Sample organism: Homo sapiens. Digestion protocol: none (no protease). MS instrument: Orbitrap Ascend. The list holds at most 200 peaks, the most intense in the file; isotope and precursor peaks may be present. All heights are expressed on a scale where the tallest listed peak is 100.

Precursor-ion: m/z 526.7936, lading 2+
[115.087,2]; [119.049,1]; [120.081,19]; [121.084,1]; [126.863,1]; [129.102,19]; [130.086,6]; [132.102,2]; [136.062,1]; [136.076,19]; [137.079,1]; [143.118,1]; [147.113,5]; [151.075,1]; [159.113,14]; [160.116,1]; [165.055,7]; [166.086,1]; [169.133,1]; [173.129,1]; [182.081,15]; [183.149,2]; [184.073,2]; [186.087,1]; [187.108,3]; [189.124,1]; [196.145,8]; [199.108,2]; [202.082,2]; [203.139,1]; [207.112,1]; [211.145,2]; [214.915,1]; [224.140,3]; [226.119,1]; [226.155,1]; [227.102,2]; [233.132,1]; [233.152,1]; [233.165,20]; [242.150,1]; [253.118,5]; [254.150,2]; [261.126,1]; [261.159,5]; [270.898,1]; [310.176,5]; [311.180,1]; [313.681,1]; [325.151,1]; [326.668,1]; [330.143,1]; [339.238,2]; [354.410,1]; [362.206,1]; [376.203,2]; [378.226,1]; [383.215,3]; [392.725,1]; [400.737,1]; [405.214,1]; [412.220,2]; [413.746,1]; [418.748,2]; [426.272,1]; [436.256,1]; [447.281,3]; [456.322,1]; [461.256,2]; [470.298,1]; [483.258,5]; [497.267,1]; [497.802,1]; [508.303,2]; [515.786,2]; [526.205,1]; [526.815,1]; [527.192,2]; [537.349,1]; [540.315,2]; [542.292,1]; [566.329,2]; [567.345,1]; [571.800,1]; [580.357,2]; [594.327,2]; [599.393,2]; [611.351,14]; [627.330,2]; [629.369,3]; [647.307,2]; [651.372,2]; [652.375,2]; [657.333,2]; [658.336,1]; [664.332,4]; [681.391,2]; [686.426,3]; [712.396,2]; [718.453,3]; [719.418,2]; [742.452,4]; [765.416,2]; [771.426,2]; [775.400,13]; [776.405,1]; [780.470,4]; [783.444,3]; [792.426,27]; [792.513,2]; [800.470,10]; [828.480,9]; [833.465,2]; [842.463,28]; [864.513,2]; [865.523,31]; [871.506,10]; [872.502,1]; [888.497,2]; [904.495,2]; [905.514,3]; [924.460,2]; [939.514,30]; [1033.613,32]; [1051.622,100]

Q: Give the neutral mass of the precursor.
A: The neutral mass is 1051.573 Da, from (m/z − 1.00728) × 2.

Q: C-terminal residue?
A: Residue: tyrosine (Y).

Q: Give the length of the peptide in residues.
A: 9 amino acid residues.

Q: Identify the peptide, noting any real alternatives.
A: FIKPLSNAY [0.99]

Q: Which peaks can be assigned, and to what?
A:
y1 +Y 182.081
y2 +A 253.118
y6 664.332
y7 +K 792.426
y8 +I 905.514
b2 +FI 261.159
b5 +KPL 599.393
b6 +S 686.426
b7 +N 800.470
b7++ 400.737
b8 +A 871.506
b8++ 436.256
y6-NH3 647.307
y7-NH3 775.400
b7-NH3 783.444
a2 233.165
internal-IKP 339.238
internal-PLSN 412.220
internal-KPLS 426.272
internal-PLSNA 483.258
imm. F 120.081
imm. Y 136.076
imm. F isotope 121.084
imm. Y isotope 137.079
y7-NH3 isotope 776.405
b8 isotope 872.502

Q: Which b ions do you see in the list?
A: b2, b5, b6, b7 and b8.